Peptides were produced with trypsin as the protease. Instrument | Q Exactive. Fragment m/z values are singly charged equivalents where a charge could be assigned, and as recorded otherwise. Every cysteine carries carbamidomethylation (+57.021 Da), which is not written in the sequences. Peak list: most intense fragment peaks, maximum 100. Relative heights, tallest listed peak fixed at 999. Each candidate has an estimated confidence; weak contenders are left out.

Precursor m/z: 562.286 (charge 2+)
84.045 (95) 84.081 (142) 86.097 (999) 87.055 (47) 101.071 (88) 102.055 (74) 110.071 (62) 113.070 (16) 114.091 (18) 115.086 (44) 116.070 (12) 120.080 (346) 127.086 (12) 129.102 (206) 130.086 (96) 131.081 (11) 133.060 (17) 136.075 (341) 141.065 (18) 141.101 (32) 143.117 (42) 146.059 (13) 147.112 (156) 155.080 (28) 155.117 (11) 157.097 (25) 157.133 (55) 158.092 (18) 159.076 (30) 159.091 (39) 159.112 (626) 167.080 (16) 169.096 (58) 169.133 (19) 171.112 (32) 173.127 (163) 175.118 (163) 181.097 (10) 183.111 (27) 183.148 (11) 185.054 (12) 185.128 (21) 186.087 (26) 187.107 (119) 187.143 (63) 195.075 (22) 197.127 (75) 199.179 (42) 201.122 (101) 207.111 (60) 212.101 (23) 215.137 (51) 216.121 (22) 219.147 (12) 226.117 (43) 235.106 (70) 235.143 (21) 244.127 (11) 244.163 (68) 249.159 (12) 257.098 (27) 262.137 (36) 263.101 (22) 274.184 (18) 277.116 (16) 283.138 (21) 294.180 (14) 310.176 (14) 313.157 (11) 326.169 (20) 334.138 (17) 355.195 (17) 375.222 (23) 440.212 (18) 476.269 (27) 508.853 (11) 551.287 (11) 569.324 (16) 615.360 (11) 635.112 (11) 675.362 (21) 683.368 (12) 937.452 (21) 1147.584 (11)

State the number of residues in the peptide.
It has 10 residues.

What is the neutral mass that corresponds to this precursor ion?
By the relation M = (m/z − 1.00728) × 2, M is 1122.557 Da.

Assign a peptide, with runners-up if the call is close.
SVDFAQTLDK (firm, 99%)

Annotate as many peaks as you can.
86.097 = imm L/I; 159.112 = a2; 120.080 = imm F; 129.102 = y1-18; 147.112 = y1; 84.081 = imm K-17; 187.107 = b2; 130.086 = y1-17; 84.045 = imm Q-17; 101.071 = imm Q; 197.127 = internal TL-18; 235.106 = internal DF-28; 187.143 = internal TL-28; 169.096 = b2-18; 215.137 = internal TL; 262.137 = y2; 476.269 = y4; 375.222 = y3; 263.101 = internal DF; 675.362 = y6; 937.452 = y8; 334.138 = internal DFA; 244.127 = y2-18